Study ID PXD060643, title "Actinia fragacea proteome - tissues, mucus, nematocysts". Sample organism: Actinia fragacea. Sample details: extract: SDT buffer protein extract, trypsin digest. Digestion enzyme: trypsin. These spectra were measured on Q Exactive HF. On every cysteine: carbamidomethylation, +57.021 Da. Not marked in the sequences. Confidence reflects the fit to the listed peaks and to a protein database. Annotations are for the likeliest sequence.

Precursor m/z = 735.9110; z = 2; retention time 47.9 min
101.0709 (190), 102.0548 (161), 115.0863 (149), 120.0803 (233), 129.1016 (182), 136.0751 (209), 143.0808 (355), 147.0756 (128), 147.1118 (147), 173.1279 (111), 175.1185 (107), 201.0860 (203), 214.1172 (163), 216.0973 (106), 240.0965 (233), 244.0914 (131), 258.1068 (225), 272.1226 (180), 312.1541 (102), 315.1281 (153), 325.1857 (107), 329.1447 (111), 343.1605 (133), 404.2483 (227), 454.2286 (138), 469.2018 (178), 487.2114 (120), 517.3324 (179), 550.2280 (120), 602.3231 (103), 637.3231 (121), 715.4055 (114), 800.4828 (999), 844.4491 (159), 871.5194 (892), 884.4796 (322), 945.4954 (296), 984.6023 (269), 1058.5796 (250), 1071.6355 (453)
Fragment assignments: 147.1118 = y1+; 404.2483 = y4+; 517.3324 = y5+; 800.4828 = y8+; 871.5194 = y9+; 984.6023 = y10+; 1071.6355 = y11+; 143.0808 = b2+; 272.1226 = b3+; 487.2114 = b5+; 129.1016 = y1-H2O+; 469.2018 = b5-H2O+; 115.0863 = a2+; 201.0860 = internal AE; 216.0973 = internal QS; 240.0965 = internal EQ-H2O; 258.1068 = internal EQ; 329.1447 = internal AEQ; 101.0709 = imm Q; 102.0548 = imm E
Candidates, best first:
1. AAEQSIAPSVIGSLK (almost certain)
Modified residues: none
Mass error: -1.0 ppm
Intensity explained: 63%
Protein: Androglobin-like isoform X5 (LOC116305313, A0A6P8IUT0)
Protein positions: 22-36
Precursor neutral mass: 1469.807 Da
Order not shown by the fragments: P8-V10, G12-L14